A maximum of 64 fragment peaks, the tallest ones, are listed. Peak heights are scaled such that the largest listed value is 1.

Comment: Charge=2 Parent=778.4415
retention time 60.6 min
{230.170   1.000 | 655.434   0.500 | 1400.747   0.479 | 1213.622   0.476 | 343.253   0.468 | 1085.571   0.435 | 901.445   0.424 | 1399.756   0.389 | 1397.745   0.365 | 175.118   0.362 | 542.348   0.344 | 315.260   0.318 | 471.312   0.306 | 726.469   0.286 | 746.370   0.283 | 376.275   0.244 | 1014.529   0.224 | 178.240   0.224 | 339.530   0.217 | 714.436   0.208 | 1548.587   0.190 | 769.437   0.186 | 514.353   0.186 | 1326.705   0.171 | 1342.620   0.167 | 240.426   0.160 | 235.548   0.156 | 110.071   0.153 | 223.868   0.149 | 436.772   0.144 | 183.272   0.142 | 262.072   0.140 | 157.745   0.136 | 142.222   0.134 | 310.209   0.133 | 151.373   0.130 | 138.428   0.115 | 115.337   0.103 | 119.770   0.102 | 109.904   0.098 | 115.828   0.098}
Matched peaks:
y(1): 175.118
whole tag: 230.170
a(1): 315.260
b(1): 343.253
b(2): 471.312
a(3): 514.353
b(3): 542.348
b(4): 655.434
b(5): 726.469
parent-H2O(2+): 769.437
y(9): 901.445
y(10): 1014.529
y(11): 1085.571
y(12): 1213.622
Best candidate: (tmt)-LQALANEQAAAAR
Chance of being right: 0.99
Mods: a TMT 6/10/11-plex tag on the N-terminus; Theoretical neutral mass: 1554.8681 Da; Precursor error: +0.2 ppm; Explained intensity: 52%; Backbone bonds with an ion: 6 of 12; Observed mass: 1554.868 Da; Order not fixed by the main ion series: N6-A12

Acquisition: In terms of species, the sample is from Felis catus. Sample conditions: material: kidney cortex. Protease used: trypsin. For these measurements the instrument was Orbitrap Fusion Lumos.